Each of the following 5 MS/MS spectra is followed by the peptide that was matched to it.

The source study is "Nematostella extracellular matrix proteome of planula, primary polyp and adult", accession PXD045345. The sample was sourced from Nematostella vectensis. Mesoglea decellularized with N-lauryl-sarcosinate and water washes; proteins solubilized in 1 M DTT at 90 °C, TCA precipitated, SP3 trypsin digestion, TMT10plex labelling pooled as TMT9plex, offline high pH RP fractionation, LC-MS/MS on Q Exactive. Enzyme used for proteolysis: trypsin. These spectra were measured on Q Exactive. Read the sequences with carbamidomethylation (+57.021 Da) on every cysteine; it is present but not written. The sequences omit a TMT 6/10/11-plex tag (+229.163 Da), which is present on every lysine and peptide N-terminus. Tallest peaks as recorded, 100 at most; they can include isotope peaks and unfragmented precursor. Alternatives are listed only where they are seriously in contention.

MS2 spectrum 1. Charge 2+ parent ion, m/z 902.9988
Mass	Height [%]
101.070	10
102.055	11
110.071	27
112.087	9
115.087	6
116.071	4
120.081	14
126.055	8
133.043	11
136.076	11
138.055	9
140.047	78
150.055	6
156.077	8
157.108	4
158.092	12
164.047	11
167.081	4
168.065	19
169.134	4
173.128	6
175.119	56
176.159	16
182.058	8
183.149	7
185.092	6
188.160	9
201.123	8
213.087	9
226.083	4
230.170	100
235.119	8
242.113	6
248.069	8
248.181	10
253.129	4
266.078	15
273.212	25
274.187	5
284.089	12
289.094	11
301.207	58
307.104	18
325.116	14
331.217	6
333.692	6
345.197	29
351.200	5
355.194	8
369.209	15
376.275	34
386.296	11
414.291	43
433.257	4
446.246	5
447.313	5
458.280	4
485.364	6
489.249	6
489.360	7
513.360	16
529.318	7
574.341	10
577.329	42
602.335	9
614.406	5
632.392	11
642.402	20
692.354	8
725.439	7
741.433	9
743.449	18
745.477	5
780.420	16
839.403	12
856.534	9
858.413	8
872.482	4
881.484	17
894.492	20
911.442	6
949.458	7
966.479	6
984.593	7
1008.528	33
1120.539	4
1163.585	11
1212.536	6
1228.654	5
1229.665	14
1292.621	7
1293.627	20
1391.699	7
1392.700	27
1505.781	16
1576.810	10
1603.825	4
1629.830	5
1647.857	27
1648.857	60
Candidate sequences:
#1 AIVETIQEDTTTVR - 99%
Modified residues: only the fixed ones
Precursor mass error: +2.7 ppm
Protein: Tudor domain-containing protein (NEMVEDRAFT_v1g245679, A7SJJ0)
Position in protein: 1545-1558
Measured neutral mass: 1803.983 Da
Peak annotations: 175.119 is y1, 274.187 is y2, 577.329 is y5, 692.354 is y6, 949.458 is y8, 1163.585 is y10, 1292.621 is y11, 1391.699 is y12, 301.207 is b1, 414.291 is b2, 513.360 is b3, 642.402 is b4, 743.449 is b5, 856.534 is b6, 984.593 is b7, 1228.654 is b9, 157.108 is y1-H2O, 158.092 is y1-NH3, 725.439 is b5-H2O, 273.212 is a1, 386.296 is a2, 485.364 is a3, 614.406 is a4, 101.070 is imm. Q, 102.055 is imm. E, 112.087 is imm. R-NH3, 230.170 is intact tag

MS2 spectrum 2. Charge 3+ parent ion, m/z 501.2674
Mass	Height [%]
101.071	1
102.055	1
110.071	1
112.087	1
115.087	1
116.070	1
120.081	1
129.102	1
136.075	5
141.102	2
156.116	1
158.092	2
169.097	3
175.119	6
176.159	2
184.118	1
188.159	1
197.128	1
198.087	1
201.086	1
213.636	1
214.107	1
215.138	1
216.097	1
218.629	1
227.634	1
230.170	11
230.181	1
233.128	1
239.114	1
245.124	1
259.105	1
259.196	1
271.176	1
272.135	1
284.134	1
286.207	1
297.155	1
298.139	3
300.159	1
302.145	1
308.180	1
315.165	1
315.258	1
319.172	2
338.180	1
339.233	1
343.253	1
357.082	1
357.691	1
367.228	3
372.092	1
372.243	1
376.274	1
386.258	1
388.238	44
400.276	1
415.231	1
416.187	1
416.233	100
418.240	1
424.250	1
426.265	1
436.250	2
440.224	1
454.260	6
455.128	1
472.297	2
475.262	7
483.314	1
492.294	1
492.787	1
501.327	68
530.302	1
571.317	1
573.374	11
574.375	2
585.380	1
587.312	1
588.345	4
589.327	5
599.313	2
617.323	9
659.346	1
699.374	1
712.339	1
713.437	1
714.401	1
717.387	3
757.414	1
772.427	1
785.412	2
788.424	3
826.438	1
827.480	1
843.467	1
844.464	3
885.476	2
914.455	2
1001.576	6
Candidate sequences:
#1 HSYPAEIGVGSR - 90%
Modified residues: only the fixed ones
Precursor mass error: -5.6 ppm
Protein: ZP domain-containing protein (NEMVEDRAFT_v1g245496, A7SIJ9)
Position in protein: 185-196
Measured neutral mass: 1500.780 Da
Peak annotations: 175.119 is y1, 319.172 is y3, 418.240 is y4, 475.262 is y5, 588.345 is y6, 717.387 is y7, 788.424 is y8, 885.476 is y9, 367.228 is b1, 184.118 is b1++, 454.260 is b2, 227.634 is b2++, 617.323 is b3, 357.691 is b4++, 785.412 is b5, 914.455 is b6, 158.092 is y1-NH3, 245.124 is y2-NH3, 302.145 is y3-NH3, 571.317 is y6-NH3, 699.374 is y7-H2O, 436.250 is b2-H2O, 218.629 is b2-H2O++, 599.313 is b3-H2O, 300.159 is b3-H2O++, 339.233 is a1, 426.265 is a2, 589.327 is a3, 757.414 is a5, 298.139 is int(PAE), 102.055 is imm. E, 110.071 is imm. H, 112.087 is imm. R-NH3, 136.075 is imm. Y, 230.170 is intact tag

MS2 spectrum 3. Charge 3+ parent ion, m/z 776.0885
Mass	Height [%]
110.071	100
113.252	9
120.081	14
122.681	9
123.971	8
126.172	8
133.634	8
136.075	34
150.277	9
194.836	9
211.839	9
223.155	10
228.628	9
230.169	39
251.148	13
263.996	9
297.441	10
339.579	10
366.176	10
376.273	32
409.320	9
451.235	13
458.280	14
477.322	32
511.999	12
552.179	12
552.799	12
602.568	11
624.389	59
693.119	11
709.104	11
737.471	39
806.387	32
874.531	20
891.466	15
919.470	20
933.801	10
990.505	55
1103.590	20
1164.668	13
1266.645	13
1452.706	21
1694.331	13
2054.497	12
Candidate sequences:
#1 LDSCTLALYADHLFTK - 99%
Modified residues: only the fixed ones
Precursor mass error: -0.3 ppm
Protein: ADAM10 endopeptidase (NEMVEDRAFT_v1g175837, A7SZR7)
Position in protein: 193-208
Measured neutral mass: 2325.244 Da
Peak annotations: 376.273 is y1, 477.322 is y2, 624.389 is y3, 737.471 is y4, 874.531 is y5, 891.466 is y13++, 458.280 is b2, 806.387 is b5, 919.470 is b6, 990.505 is b7, 1103.590 is b8, 1266.645 is b9, 1452.706 is b11, 223.155 is int(HL-CO), 251.148 is int(HL), 366.176 is int(DHL), 110.071 is imm. H, 120.081 is imm. F, 136.075 is imm. Y, 230.169 is intact tag

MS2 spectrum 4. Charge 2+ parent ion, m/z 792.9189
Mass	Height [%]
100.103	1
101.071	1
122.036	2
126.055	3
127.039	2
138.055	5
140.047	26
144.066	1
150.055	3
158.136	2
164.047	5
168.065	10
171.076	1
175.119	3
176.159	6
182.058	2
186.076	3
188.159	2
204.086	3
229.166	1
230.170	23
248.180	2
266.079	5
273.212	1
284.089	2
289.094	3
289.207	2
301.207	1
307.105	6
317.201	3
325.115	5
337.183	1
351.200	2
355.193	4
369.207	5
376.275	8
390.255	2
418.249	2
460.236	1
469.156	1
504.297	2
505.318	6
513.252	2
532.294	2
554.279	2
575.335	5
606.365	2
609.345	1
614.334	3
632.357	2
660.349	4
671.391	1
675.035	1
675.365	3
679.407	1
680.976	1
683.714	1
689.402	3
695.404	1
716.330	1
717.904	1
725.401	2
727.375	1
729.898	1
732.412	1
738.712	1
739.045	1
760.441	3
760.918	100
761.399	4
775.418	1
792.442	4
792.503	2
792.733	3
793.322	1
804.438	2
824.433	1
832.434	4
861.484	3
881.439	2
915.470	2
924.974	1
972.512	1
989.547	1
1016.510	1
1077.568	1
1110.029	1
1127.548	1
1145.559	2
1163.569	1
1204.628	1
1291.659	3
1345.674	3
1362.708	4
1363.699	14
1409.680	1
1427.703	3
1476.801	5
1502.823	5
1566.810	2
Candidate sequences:
#1 STNQTAM[Oxidation]TEK - 90%
Modified residues: oxidation on M7
Precursor mass error: +0.1 ppm
Measured neutral mass: 1583.823 Da
Peak annotations: 376.275 is y1, 505.318 is y2, 606.365 is y3, 824.433 is y5, 317.201 is b1, 418.249 is b2, 532.294 is b3, 660.349 is b4, 761.399 is b5, 832.434 is b6, 689.402 is y4-CH4SO, 760.441 is y5-CH4SO, 861.484 is y6-CH4SO, 989.547 is y7-CH4SO, 1204.628 is y9-CH4SO, 915.470 is b7-CH4SO, 1145.559 is b9-CH4SO, 289.207 is a1, 390.255 is a2, 504.297 is a3, 632.357 is a4, 804.438 is a6, 760.918 is parent-CH4SO++, 101.071 is imm. Q, 230.170 is intact tag

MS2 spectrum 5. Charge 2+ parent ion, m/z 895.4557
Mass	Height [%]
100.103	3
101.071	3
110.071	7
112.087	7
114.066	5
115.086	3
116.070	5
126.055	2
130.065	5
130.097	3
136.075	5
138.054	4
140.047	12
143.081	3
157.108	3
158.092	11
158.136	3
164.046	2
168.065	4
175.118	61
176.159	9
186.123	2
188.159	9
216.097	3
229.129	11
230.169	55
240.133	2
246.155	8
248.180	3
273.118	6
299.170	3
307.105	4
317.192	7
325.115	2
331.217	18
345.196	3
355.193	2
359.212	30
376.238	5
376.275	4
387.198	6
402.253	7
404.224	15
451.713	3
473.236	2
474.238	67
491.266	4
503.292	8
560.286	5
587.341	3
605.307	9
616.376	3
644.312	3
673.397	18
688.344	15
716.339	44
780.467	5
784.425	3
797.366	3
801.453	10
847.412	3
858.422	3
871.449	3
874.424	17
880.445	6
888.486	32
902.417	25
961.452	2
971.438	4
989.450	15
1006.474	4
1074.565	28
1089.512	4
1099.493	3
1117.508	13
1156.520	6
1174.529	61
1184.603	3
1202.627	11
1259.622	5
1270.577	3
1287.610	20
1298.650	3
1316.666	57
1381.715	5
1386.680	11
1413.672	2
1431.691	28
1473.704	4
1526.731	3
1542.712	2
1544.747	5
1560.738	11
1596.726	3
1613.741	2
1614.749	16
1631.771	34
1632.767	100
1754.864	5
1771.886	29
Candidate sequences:
#1 EDNQWSQGLVSAAR - 99%
Modified residues: only the fixed ones
Precursor mass error: +0.6 ppm
Protein: Talin (NEMVEDRAFT_v1g159935, A7RL15)
Position in protein: 2404-2417
Measured neutral mass: 1788.897 Da
Peak annotations: 175.118 is y1, 246.155 is y2, 317.192 is y3, 404.224 is y4, 503.292 is y5, 616.376 is y6, 673.397 is y7, 801.453 is y8, 888.486 is y9, 1074.565 is y10, 1202.627 is y11, 1316.666 is y12, 1431.691 is y13, 359.212 is b1, 474.238 is b2, 716.339 is b4, 902.417 is b5, 989.450 is b6, 1117.508 is b7, 1174.529 is b8, 1287.610 is b9, 1386.680 is b10, 1473.704 is b11, 1544.747 is b12, 157.108 is y1-H2O, 158.092 is y1-NH3, 229.129 is y2-NH3, 387.198 is y4-NH3, 784.425 is y8-NH3, 1184.603 is y11-H2O, 1298.650 is y12-H2O, 1413.672 is y13-H2O, 971.438 is b6-H2O, 1099.493 is b7-H2O, 1156.520 is b8-H2O, 1270.577 is b9-NH3, 1526.731 is b12-H2O, 331.217 is a1, 560.286 is a3, 688.344 is a4, 874.424 is a5, 961.452 is a6, 1089.512 is a7, 1259.622 is a9, 115.086 is int(AA-CO), 143.081 is int(AA), 216.097 is int(SQ), 273.118 is int(SQG), 299.170 is int(QGL), 101.071 is imm. Q, 112.087 is imm. R-NH3, 230.169 is intact tag